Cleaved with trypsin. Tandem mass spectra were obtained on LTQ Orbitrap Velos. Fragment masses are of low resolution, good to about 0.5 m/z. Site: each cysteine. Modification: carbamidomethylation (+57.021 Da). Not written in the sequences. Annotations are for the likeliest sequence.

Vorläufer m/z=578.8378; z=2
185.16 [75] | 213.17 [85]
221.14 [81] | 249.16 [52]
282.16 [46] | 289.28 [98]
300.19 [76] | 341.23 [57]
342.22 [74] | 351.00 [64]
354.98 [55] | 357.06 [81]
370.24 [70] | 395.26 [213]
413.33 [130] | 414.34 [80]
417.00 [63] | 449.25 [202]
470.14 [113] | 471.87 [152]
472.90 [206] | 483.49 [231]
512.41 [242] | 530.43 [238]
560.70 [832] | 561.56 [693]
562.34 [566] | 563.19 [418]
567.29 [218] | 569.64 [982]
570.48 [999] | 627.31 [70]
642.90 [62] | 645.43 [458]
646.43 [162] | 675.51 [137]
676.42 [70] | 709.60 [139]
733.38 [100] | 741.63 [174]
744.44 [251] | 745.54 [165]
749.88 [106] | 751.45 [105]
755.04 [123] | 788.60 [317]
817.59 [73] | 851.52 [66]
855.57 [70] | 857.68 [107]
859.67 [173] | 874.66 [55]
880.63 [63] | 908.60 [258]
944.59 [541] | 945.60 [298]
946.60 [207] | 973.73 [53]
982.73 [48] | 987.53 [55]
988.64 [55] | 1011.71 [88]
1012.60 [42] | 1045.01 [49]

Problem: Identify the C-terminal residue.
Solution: Arginine, R.

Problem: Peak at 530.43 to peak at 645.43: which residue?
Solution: Between the peaks lies a gap of 115.00, matching aspartate (D), for which the residue mass is 115.03.

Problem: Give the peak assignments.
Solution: prec-H2O++ = 569.64, y8+ = 944.59, y5+ = 645.43, y8+ 13C = 945.60, y6+ = 744.44, b5+ = 512.41, y4+ = 530.43, b4-H2O+ = 395.26, y8++ = 472.90, y5+ 13C = 646.43, b4+ = 413.33, y7+ = 857.68, y2+ = 289.28, b2+ = 213.17, b3+ = 300.19, a2+ = 185.16, b8-NH3+ = 851.52, b9+ = 982.73, b3-H2O+ = 282.16

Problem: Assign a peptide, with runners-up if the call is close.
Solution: LVSLVDQLNR
Certainty: very high, 99%

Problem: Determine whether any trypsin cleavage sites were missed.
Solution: No missed sites.

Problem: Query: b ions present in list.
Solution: b2, b3, b4, b5 and b9.